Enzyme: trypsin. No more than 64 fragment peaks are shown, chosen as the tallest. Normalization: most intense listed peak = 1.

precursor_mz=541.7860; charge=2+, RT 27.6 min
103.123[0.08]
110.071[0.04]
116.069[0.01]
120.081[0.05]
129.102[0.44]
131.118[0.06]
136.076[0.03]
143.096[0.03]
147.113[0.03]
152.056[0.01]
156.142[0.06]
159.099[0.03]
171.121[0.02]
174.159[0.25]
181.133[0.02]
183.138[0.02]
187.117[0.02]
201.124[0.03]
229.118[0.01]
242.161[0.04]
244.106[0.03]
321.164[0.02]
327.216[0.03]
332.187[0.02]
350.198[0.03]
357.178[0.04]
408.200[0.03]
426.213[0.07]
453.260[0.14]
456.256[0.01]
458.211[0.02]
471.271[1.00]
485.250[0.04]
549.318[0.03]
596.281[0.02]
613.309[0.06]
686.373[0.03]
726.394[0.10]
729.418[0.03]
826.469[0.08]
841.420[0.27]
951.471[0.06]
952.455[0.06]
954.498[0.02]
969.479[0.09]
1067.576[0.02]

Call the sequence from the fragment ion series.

From precursor m/z 541.7860 and charge 2+, the neutral mass comes to 1081.557 Da.

The y ladder begins at 19.018 (water plus a proton) and is read from the C-terminus:
y? 485.250: +466.232 = a stretch of undetermined residues
y? 613.309: +128.059 = Q
y? 726.394: +113.085 = L/I
y? 841.420: +115.026 = D
y? 969.479: +128.059 = Q
Mass difference, last y ion to MH+: 113.09 = L/I

Sequence with mass gaps: LQDLQ<466.232>. Read L as L or I.

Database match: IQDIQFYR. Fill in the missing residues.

Gap 466.232 -> FYR (466.233)
The peptide's calculated mass is 1081.556 Da.

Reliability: near certain, 99%
Peak identities: 485.250 = y3, 613.309 = y4, 726.394 = y5, 841.420 = y6, 969.479 = y7, 357.178 = b3, 596.281 = y4-NH3, 951.471 = y7-H2O, 952.455 = y7-NH3, 120.081 = immonium F, 136.076 = immonium Y